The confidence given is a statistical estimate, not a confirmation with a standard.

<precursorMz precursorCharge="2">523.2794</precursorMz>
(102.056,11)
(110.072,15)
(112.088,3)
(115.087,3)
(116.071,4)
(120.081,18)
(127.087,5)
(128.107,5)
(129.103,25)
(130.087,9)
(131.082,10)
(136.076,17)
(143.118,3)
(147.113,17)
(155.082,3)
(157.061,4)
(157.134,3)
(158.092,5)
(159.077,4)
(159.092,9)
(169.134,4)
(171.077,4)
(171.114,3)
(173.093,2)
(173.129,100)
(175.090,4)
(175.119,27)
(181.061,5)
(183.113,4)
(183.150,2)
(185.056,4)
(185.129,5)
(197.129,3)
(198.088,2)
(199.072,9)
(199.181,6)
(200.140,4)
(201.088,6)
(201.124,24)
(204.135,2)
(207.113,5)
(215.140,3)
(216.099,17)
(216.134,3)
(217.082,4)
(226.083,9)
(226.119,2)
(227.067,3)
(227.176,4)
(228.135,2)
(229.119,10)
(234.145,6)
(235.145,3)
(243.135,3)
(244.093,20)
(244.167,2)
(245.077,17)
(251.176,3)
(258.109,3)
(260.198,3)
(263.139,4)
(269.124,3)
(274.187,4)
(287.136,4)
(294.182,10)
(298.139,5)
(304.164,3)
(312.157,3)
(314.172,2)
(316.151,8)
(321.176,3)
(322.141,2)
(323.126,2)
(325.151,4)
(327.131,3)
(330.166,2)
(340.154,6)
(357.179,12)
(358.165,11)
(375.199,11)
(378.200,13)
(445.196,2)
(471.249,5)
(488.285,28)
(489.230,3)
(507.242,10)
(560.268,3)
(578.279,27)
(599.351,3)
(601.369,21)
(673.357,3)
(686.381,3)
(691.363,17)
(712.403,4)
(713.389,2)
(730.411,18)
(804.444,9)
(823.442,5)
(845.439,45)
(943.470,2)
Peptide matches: {"SLDEILAER": "confident"}
Elemental formula: C44H76N12O17; Explained intensity: 41%; Backbone bonds with an ion: 7 of 8; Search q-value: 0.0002; Protein's organism: Neurospora crassa; Neutral mass: 1044.544 Da
Peak identities: 175.119 -> y1; 304.164 -> y2; 375.199 -> y3; 488.285 -> y4; 601.369 -> y5; 730.411 -> y6; 845.439 -> y7; 201.124 -> b2; 316.151 -> b3; 445.196 -> b4; 158.092 -> y1-NH3; 287.136 -> y2-NH3; 712.403 -> y6-H2O; 713.389 -> y6-NH3; 183.113 -> b2-H2O; 298.139 -> b3-H2O; 173.129 -> a2; 314.172 -> internal LAE; 340.154 -> internal LDE-H2O; 358.165 -> internal LDE; 471.249 -> internal LDEI; 102.056 -> imm(E); 112.088 -> imm(R-NH3)

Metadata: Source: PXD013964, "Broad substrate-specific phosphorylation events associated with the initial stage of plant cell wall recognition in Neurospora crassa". The sample comes from Neurospora crassa. Protease for the digest: trypsin. Instrument = Q Exactive.